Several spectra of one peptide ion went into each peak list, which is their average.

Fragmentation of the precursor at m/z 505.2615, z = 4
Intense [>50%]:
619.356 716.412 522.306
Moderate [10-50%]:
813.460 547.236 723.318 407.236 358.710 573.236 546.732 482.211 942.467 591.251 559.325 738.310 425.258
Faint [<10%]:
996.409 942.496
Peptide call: LPPGHPDSFQEPPPPHLR
Conf.: 0.90
Calculated mass: 2017.0170 Da; Backbone bonds with an ion: 6 of 17
Fragment annotation: y6^2+ (358.710); y7^2+ (407.236); y3 (425.258); y4 (522.306); internal-PGHPDS (591.251); y5 (619.356); y6 (716.412); y7 (813.460); y8 (942.496)

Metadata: The specimen is from Zea mays. The spectra were recorded with CID fragmentation.